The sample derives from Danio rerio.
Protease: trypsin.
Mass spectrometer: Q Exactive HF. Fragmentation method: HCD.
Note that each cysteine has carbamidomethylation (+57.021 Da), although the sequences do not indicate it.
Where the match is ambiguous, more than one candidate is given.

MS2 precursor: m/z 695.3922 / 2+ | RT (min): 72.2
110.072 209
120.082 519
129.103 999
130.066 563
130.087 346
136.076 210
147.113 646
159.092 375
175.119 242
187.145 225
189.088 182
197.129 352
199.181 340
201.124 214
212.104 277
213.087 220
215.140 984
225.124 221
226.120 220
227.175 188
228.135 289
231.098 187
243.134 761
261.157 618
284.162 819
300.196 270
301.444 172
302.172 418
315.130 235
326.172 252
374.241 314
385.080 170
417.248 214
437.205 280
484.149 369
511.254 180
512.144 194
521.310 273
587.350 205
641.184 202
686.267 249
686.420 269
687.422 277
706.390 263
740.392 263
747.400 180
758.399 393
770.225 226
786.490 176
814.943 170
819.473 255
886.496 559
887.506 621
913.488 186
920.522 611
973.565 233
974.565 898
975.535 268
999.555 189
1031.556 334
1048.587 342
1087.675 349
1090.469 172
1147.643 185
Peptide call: ELVQTLNAFLNK - 99%
Modifications: none | Elemental formula: C63H104N16O19 | Mass error: +2.5 ppm | Share of listed intensity explained: 35% | Protein: DNA-dependent protein kinase catalytic subunit (prkdc, E7F4J7) | Protein positions: 2844-2855 | Organism: Danio rerio
Annotation:
- 120.082: imm F
- 129.103: y1-H2O
- 130.087: y1-NH3
- 147.113: y1
- 215.140: a2
- 225.124: b2-H2O
- 243.134: b2
- 261.157: y2
- 374.241: y3
- 521.310: y4
- 706.390: y6
- 819.473: y7
- 920.522: y8
- 1031.556: y9-NH3
- 1048.587: y9
- 1147.643: y10
Apparently also in the isolation window: STILSTVVAVAAQK, charge 2, m/z 694.41; its peaks: b2 189.088, b3 302.172, y4 417.248, y6 587.350, y7 686.420, y10 973.565